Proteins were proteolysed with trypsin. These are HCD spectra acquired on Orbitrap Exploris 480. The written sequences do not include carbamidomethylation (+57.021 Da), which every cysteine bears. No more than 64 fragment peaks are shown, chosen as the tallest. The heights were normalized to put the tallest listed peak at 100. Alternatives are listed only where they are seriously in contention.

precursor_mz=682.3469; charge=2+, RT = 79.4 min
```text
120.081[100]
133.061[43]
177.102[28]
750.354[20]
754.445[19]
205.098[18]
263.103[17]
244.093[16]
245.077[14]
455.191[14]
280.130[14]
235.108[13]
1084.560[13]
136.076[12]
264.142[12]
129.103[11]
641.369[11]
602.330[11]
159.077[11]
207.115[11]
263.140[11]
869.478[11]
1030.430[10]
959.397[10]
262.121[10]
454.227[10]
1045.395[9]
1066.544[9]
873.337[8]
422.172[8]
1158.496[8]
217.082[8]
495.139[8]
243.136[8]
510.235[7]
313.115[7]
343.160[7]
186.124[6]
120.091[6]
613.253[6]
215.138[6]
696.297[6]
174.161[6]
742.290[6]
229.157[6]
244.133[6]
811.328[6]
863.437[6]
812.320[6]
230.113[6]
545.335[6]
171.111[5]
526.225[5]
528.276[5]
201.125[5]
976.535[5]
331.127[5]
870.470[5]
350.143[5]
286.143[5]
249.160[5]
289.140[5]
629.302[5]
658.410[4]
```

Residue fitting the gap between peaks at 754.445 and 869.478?
The distance between the peaks is 115.033, which fits the residue mass of aspartate (D), 115.027.

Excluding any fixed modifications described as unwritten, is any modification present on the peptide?
No modifications to list.

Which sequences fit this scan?
* GKVNELLDQSFN [0.99]

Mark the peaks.
120.08 -> imm(F) | 133.06 -> y1 | 186.12 -> b2 | 262.12 -> y2-H2O | 263.10 -> y2-NH3 | 280.13 -> y2 | 313.12 -> int. DQS-H2O | 331.13 -> int. DQS | 343.16 -> int. VNE | 528.28 -> b5 | 641.37 -> b6 | 754.45 -> b7 | 869.48 -> b8 | 1066.54 -> b10-H2O | 1084.56 -> b10

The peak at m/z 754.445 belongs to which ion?
m/z 754.445 represents b7, namely the first 7 residues (GKVNELL), charge 1+.

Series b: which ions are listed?
b2, b5, b6, b7, b8 and b10.